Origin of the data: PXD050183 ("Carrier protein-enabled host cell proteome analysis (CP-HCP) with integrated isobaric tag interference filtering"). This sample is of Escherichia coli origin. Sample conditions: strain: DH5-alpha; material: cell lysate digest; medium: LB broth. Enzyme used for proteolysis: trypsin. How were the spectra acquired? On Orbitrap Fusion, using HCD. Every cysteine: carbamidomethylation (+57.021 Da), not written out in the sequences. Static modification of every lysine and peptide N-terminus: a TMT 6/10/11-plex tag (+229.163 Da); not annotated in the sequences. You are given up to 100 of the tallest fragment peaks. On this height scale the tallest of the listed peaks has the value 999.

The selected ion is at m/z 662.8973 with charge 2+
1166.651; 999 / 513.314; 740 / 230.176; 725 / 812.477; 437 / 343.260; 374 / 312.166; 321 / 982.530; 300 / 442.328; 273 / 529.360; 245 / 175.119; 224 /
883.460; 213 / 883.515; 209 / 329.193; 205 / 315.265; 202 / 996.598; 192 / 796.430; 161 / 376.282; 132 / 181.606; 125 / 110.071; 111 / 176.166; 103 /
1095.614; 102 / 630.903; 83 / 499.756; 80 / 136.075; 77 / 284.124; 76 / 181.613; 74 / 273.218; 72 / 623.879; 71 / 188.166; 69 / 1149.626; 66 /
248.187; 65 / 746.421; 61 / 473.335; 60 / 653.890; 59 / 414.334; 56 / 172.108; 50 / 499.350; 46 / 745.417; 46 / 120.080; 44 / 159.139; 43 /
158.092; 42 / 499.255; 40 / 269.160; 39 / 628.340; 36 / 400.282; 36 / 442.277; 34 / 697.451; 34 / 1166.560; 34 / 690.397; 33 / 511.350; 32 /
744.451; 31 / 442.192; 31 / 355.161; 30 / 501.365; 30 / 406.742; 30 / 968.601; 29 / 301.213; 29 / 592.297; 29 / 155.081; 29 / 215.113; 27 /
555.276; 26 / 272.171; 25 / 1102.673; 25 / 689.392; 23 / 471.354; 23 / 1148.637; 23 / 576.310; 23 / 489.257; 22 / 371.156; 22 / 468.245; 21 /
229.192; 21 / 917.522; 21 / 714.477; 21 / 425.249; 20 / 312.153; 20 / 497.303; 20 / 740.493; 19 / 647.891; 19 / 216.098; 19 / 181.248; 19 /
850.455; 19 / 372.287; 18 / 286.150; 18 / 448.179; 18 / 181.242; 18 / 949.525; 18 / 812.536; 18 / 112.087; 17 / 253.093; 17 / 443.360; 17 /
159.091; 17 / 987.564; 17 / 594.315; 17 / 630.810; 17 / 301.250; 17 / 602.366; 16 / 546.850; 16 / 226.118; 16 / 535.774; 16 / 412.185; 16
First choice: LVSPADALPGR, 0.99
Mods: only the fixed ones
Formula: C56[13C]4H102N15[15N]O17
Mass error: +6.6 ppm
Explained intensity: 52%
Cleavages seen: 8 of 10
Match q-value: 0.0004
Measured neutral mass: 1323.780 Da
Order taken from the database: P4-A5, P9-G10
Ions assigned: {"112.087": "immonium R-NH3", "155.081": "internal PG", "158.092": "y1-NH3+", "175.119": "y1+", "215.113": "y2-NH3+", "284.124": "internal PAD", "312.166": "y3-NH3+", "315.265": "a1+", "329.193": "y3+", "343.260": "b1+", "355.161": "internal PADA", "371.156": "internal SPAD", "414.334": "a2+", "425.249": "y4-NH3+", "442.277": "y4+", "442.328": "b2+", "468.245": "internal PADAL", "501.365": "a3+", "511.350": "b3-H2O+", "513.314": "y5+", "529.360": "b3+", "628.340": "y6+", "653.890": "parent-H2O++", "697.451": "b5+", "796.430": "y8+", "812.477": "b6+", "883.460": "y9+", "883.515": "b7+", "968.601": "a8+", "982.530": "y10+", "996.598": "b8+"}